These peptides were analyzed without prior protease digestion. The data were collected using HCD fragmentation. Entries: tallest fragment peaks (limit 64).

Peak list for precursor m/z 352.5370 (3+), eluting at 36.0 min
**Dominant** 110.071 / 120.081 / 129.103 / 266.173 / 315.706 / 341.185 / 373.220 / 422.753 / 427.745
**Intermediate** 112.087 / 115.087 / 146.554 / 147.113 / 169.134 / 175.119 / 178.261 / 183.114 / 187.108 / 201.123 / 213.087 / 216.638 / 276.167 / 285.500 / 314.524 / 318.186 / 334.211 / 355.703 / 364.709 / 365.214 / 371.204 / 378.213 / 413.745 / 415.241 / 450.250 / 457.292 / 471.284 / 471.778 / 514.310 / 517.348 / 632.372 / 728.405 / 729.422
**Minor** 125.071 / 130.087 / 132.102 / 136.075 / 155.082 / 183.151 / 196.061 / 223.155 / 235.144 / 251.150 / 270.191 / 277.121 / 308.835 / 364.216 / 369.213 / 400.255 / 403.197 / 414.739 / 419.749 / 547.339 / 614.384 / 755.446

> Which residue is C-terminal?
The residue is arginine (R).

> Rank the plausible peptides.
NPVDVVRTR
Posterior probability: 0.99

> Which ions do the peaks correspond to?
112.087 is imm. R-17 | 175.119 is y_1 | 216.638 is y_3^2+ | 266.173 is y_4^2+ | 276.167 is y_2 | 314.524 is y_8^3+ | 315.706 is y_5^2+ | 364.216 is y_6-18^2+ | 364.709 is y_6-17^2+ | 373.220 is y_6^2+ | 413.745 is y_7-18^2+ | 415.241 is y_3-17 | 422.753 is y_7^2+ | 471.284 is y_8^2+ | 514.310 is y_4-17 | 728.405 is y_6-17